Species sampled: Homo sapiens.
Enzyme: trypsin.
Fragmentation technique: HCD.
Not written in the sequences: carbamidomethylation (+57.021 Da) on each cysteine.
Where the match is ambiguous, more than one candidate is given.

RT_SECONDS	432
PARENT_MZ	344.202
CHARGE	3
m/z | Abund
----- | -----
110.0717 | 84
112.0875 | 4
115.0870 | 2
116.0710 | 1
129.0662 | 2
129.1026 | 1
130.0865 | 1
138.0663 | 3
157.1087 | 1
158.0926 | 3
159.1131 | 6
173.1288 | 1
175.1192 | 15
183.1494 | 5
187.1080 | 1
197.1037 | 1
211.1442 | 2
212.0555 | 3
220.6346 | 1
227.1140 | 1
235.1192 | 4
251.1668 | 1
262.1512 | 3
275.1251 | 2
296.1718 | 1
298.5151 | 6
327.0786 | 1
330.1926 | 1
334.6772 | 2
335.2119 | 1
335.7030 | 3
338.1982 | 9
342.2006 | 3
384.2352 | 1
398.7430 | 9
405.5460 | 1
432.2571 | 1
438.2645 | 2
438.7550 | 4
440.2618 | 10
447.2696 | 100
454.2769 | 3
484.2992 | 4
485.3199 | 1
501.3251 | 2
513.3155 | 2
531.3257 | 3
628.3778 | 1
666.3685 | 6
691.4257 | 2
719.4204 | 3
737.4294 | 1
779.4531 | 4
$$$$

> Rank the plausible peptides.
HPLSRPPAR [confident, 99%]

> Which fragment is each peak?
110.0717 imm(H); 112.0875 imm(R-17); 157.1087 y1-18; 158.0926 y1-17; 175.1192 y1; 183.1494 int. PL-28; 211.1442 int. PL; 220.6346 y4^2; 235.1192 b2; 296.1718 b5^2; 298.5151 y8^3; 330.1926 b3-18; 338.1982 p-18^3; 342.2006 y6^2; 398.7430 y7^2; 438.2645 y8-18^2; 438.7550 y8-17^2; 440.2618 y4; 447.2696 y8^2; 454.2769 int. PLSR; 666.3685 y6-17; 779.4531 y7-17